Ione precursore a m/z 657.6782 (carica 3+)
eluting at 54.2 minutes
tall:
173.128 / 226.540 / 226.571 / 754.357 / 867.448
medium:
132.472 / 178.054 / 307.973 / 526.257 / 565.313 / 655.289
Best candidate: TVVGHAPNTNLLVEYSEK, good, 90%
Modifications: none | Monoisotopic mass: 1970.0109 Da | Precursor mass error: +0.9 ppm | Taxon: Fervidobacterium gondwanense | Neutral mass: 1970.013 Da | Stretches of unproven order: T1-A6, P7-L11, Y15-K18
Identified fragments: 173.128 (a2); 526.257 (y4); 565.313 (b6); 655.289 (y5); 754.357 (y6); 867.448 (y7)

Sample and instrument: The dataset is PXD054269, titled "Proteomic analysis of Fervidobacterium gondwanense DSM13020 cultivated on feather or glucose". Sample source (organism): Fervidobacterium gondwanense DSM 13020. Sample conditions: strain: DSM 13020; genome: CP126501. The digestion used trypsin. The peptides were measured on Orbitrap Exploris 480.